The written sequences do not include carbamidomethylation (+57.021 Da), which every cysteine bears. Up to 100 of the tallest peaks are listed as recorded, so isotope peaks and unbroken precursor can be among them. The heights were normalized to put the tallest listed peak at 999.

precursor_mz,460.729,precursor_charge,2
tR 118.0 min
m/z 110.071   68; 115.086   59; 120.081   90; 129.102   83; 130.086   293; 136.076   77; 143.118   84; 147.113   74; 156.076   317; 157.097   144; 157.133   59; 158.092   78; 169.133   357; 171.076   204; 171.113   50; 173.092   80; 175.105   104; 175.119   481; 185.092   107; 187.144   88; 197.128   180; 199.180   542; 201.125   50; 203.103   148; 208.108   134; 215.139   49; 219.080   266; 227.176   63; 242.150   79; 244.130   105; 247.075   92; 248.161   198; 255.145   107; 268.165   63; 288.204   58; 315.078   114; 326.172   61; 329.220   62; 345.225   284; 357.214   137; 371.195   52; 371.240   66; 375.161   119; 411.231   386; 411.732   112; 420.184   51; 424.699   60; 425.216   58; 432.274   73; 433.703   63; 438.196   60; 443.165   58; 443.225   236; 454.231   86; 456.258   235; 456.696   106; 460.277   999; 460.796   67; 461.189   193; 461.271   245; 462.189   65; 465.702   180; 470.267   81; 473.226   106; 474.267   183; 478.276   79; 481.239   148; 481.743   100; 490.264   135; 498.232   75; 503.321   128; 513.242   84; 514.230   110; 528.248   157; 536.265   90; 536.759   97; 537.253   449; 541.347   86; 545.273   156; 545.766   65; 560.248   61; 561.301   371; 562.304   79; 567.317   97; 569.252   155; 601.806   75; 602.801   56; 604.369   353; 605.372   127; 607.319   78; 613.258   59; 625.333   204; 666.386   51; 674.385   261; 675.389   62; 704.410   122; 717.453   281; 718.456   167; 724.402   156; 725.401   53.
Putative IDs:
#1 DMLAEVSR (prob. 0.90)
Modifications: none | Formula: C37H65N11O14S | Monoisotopic mass: 919.4433 Da | Protein: Broad-specificity linear acyl-CoA dehydrogenase FadE5 (fadE5, O53666) | Order not fixed by the main ion series: D1-M2, E5-S7
Annotated peaks: {"158.092": "y1-NH3", "175.119": "y1", "219.080": "a2", "247.075": "b2", "490.264": "y4", "561.301": "y5", "562.304": "y5 iso1", "674.385": "y6", "675.389": "y6 iso1"}

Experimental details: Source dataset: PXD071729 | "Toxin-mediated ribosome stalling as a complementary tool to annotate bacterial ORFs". The sample derives from Mycobacterium tuberculosis H37Rv. The study uses induction of the ribosome-stalling toxin VapC4 in Mycobacterium tuberculosis to find newly synthesized proteins and help annotate open reading frames. A vapC4 expression plasmid was induced (or not) with anhydrotetracycline in a parental strain and a vapBC4 deletion strain, and nascent proteins were labelled and enriched. Digestion was done with trypsin. Instrument used: Orbitrap Eclipse.